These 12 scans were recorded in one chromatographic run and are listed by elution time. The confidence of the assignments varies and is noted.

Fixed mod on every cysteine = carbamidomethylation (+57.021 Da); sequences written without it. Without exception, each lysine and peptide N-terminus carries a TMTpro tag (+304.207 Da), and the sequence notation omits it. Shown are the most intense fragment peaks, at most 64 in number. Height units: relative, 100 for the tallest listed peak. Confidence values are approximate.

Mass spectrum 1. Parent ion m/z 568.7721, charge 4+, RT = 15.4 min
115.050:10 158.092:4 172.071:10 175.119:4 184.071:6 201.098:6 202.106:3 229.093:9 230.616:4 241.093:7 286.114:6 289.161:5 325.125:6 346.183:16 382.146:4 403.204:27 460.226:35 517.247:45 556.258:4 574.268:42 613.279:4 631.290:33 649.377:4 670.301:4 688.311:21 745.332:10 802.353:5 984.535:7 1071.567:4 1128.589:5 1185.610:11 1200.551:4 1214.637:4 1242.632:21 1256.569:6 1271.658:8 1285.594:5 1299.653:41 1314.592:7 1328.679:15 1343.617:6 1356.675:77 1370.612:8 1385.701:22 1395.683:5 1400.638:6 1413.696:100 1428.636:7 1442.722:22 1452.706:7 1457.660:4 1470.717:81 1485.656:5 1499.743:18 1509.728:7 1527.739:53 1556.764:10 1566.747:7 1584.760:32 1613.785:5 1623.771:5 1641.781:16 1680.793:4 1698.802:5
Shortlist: not identified
Measured neutral mass: 2271.059 Da

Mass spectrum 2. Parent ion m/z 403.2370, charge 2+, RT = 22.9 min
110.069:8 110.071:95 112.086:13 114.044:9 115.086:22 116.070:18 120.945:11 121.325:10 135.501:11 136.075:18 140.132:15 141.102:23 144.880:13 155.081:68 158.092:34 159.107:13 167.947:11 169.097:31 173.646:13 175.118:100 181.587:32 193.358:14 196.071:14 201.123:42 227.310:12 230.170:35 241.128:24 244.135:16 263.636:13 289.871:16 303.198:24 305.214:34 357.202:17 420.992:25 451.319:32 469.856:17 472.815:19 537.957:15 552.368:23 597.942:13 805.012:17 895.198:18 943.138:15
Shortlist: no reliable match
Measured neutral mass: 804.459 Da

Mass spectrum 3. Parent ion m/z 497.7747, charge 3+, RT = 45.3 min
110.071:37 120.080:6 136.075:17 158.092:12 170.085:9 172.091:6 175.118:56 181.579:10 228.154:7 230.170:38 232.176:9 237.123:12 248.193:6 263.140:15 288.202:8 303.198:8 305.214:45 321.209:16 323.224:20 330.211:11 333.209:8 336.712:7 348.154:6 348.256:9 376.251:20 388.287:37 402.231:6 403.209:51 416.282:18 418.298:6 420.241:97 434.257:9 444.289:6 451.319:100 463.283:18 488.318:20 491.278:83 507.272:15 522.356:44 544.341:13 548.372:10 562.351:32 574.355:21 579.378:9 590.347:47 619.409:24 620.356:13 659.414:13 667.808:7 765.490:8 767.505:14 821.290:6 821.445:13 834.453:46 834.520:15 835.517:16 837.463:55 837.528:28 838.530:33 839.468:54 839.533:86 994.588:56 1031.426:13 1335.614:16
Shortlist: no peptide assigned
Measured neutral mass: 1490.302 Da

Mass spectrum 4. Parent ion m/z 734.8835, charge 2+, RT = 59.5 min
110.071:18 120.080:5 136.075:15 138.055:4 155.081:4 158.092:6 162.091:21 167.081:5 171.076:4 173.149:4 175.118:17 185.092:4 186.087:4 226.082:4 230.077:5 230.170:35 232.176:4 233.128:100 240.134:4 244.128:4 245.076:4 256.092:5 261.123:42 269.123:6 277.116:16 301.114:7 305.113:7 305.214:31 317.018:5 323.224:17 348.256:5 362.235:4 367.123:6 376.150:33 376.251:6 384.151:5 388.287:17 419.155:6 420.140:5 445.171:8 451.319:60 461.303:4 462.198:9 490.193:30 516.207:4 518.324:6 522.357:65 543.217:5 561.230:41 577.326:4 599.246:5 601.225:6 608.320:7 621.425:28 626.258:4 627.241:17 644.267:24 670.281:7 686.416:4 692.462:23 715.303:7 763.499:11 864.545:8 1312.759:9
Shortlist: none found
Measured neutral mass: 1467.752 Da

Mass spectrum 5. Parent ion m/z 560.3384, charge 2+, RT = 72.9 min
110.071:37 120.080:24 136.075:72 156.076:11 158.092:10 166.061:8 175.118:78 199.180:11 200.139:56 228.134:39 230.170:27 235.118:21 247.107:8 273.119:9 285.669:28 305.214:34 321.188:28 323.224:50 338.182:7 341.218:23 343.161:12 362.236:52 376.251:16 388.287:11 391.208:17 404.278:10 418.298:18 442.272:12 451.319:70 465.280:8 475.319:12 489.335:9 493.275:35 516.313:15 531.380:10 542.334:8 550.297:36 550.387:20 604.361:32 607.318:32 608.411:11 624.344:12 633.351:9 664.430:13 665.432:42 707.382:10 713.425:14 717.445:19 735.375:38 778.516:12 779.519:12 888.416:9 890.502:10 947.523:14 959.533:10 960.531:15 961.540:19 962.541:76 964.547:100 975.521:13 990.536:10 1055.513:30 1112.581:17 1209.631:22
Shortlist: {"ALDLLDR": 0.40, "AVELLDR": 0.10, "something unlisted": 0.50}
More than one sequence is compatible with the scan.
Measured neutral mass: 1118.662 Da
Matched peaks (best match):
  175.12 y1
  305.21 intact tag
  604.36 b3
  717.45 b4
  376.25 b1
  516.31 y4
  158.09 y1-NH3
  273.12 y2-NH3
  489.34 b2

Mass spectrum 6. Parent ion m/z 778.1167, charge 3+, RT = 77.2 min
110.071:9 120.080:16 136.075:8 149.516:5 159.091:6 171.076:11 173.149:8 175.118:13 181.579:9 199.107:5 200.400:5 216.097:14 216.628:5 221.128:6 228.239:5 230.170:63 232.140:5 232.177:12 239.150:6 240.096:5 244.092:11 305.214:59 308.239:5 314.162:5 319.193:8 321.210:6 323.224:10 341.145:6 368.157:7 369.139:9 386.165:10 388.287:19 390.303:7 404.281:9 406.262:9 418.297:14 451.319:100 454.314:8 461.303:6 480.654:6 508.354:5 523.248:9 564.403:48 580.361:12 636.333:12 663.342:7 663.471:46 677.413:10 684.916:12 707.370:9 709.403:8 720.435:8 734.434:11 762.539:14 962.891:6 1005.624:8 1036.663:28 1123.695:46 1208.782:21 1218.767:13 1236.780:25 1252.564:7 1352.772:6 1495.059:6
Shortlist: {"KAVESLMAANEEK": 0.90}
PTMs: only the fixed ones
Elemental formula: C83[13C]21H177N19[15N]6O31S
Protein match: Liprin-beta-1 (Ppfibp1, Q8C8U0)
Measured neutral mass: 2331.328 Da
Matched peaks:
  451.32 y1
  305.21 intact tag
  1123.70 b5
  1036.66 b4
  1236.78 b6
  1208.78 a6
  1218.77 b6-H2O
  580.36 y2
  386.17 internal-AANE
  709.40 y3
  454.31 b3^2

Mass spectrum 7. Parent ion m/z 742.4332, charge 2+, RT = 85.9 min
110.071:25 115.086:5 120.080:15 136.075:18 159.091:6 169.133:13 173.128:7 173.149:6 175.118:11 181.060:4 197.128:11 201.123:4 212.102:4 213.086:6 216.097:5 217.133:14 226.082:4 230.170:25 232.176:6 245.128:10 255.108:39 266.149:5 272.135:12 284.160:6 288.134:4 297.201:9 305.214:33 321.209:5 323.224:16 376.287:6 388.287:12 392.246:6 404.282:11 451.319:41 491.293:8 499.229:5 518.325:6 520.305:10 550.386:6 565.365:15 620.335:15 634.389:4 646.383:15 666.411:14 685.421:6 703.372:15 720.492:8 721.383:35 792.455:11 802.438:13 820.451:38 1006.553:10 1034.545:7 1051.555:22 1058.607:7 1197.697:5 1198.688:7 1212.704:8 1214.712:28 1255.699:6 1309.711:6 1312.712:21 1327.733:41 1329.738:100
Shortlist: not identified
Measured neutral mass: 1482.852 Da

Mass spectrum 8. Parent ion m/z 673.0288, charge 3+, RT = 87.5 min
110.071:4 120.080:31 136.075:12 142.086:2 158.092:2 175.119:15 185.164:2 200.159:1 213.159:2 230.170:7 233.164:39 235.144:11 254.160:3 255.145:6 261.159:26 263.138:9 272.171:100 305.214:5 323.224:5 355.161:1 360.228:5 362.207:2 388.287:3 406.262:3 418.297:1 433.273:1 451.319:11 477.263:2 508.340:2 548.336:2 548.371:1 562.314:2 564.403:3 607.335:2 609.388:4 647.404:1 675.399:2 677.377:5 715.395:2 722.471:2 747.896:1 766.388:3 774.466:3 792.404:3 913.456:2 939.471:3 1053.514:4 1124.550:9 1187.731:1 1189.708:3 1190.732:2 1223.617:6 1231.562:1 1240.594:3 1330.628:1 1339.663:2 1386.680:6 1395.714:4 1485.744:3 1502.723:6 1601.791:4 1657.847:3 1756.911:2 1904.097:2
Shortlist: unidentified
Measured neutral mass: 2016.065 Da

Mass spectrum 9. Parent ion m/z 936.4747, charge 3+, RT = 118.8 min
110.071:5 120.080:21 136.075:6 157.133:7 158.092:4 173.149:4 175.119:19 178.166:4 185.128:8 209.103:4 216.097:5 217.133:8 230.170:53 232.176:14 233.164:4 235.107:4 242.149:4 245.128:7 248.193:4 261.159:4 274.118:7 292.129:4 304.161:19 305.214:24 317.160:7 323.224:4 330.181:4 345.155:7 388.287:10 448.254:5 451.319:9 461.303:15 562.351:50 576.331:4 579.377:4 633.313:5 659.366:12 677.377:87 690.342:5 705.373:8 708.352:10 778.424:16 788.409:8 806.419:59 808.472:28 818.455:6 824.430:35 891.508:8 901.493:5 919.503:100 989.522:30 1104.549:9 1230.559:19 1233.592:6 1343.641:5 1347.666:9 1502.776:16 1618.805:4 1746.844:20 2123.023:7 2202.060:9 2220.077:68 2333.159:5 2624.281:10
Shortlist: unassigned
Measured neutral mass: 2806.402 Da

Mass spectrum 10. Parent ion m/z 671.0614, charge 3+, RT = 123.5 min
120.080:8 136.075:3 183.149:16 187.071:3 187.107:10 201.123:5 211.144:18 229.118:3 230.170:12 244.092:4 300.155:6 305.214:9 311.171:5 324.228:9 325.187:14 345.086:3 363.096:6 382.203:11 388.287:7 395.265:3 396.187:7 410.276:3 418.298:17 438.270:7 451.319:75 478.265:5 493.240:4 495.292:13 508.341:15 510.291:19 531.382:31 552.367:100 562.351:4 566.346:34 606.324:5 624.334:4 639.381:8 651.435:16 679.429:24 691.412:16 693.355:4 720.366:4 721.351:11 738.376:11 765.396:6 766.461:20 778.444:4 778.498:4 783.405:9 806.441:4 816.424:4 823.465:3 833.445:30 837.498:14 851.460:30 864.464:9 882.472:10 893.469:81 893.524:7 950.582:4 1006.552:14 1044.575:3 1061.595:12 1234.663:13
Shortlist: unassigned
Measured neutral mass: 2010.162 Da

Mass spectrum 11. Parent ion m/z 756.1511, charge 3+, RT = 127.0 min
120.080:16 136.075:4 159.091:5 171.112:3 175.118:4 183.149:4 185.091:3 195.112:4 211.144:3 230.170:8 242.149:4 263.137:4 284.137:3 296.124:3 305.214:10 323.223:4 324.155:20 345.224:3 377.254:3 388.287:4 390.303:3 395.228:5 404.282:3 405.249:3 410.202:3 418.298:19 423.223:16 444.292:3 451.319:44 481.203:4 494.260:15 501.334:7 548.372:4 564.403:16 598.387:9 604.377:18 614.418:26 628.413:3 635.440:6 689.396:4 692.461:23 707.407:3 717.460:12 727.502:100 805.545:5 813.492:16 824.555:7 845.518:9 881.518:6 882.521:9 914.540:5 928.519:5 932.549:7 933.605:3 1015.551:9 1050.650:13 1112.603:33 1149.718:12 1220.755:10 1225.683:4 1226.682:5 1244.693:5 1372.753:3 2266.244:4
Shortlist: no reliable match
Measured neutral mass: 2265.431 Da

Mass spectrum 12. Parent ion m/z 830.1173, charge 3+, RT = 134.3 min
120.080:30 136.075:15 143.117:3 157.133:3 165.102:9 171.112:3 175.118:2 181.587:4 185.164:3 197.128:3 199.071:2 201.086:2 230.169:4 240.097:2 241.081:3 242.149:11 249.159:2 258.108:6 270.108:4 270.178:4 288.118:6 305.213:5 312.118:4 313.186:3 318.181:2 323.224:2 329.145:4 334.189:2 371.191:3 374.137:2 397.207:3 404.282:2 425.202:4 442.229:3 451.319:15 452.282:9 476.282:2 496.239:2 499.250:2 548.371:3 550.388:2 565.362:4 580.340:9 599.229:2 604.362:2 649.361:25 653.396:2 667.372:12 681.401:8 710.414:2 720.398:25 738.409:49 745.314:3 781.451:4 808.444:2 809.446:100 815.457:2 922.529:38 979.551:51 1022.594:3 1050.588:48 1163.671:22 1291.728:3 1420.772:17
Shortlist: unidentified
Measured neutral mass: 2487.330 Da

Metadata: Source species: Mus musculus. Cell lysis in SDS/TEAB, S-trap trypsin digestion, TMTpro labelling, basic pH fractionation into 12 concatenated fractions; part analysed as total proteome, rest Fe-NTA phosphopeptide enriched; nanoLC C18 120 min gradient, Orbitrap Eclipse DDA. The sample: material: chondrocytes; extract: total protein (unenriched); fraction: 10. Digest: trypsin.